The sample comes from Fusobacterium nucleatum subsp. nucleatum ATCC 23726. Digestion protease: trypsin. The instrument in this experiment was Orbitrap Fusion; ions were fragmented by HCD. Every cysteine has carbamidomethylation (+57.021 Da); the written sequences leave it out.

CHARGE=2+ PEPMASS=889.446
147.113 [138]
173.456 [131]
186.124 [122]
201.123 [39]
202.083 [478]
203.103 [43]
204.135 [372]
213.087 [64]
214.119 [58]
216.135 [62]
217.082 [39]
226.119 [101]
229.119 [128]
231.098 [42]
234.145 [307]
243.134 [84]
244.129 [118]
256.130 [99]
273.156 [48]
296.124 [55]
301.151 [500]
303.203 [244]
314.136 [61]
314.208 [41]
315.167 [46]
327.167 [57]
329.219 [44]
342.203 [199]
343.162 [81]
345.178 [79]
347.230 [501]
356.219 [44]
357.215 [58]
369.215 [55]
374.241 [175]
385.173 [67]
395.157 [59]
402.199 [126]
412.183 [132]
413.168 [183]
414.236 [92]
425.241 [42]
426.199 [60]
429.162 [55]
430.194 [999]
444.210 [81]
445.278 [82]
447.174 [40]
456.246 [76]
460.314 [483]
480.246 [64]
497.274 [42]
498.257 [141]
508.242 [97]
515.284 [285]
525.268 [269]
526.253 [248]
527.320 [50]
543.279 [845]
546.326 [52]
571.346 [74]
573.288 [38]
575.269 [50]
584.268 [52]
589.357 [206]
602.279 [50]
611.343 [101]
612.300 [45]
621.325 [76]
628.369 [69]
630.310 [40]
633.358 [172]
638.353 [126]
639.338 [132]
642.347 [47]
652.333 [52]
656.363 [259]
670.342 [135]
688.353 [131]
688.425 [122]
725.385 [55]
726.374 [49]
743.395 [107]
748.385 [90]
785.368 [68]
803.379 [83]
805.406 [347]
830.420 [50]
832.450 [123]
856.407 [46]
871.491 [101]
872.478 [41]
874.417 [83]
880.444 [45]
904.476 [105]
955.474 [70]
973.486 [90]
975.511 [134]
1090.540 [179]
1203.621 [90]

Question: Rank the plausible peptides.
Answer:
1) ETTDKLDAVGN(+0.98)STAAVGK | confident

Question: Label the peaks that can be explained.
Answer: 147.113 y1; 204.135 y2; 303.203 y3; 374.241 y4; 445.278 y5; 546.326 y6; 633.358 y7; 748.385 y8; 805.406 y9; 904.476 y10; 975.511 y11; 1090.540 y12; 1203.621 y13; 231.098 b2; 447.174 b4; 575.269 b5; 688.353 b6; 803.379 b7; 874.417 b8; 973.486 b9; 186.124 y2-H2O; 357.215 y4-NH3; 213.087 b2-H2O; 314.136 b3-H2O; 429.162 b4-H2O; 670.342 b6-H2O; 785.368 b7-H2O; 856.407 b8-H2O; 955.474 b9-H2O; 203.103 a2; 880.444 precursor-H2O^2; 226.119 int. TAA-H2O; 244.129 int. TAA; 327.167 int. TDK-H2O; 343.162 int. DAVG; 345.178 int. TDK

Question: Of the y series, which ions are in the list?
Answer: y1, y2, y3, y4, y5, y6, y7, y8, y9, y10, y11, y12 and y13.

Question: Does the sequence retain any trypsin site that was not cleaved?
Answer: missed=1; after K5.